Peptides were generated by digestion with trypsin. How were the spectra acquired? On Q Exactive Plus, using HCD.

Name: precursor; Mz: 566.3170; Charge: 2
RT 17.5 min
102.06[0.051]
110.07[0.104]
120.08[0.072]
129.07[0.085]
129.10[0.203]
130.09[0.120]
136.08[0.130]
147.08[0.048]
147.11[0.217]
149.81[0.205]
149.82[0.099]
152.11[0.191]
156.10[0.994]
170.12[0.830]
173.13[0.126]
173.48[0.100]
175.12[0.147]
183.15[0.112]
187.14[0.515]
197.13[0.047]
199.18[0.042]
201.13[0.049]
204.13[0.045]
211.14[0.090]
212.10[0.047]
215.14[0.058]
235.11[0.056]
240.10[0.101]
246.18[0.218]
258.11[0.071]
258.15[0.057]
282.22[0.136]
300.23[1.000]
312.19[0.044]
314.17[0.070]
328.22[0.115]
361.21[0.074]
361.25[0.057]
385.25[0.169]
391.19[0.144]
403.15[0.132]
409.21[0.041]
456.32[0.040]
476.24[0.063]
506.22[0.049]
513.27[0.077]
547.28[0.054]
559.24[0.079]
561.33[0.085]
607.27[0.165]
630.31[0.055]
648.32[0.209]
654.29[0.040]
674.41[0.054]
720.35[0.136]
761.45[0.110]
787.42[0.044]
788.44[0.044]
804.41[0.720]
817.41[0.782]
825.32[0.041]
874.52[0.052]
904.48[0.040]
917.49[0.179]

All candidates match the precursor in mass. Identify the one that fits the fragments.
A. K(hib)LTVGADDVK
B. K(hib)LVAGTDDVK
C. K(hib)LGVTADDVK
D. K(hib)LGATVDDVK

K(hib)LGVTADDVK, option C. The counts of b and y ions that match are 8 for A, 7 for B, 10 for C and 8 for D.

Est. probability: 90%
Annotated peaks: 300.23: a2, 804.41: y8, 187.14: a1, 246.18: y2, 147.11: y1, 648.32: y6, 129.10: y1-H2O, 917.49: y9, 385.25: b3, 403.15: internal TADD, 130.09: y1-NH3, 328.22: b2, 361.21: y3, 476.24: y4, 258.15: internal GVT, 630.31: y6-H2O, 547.28: y5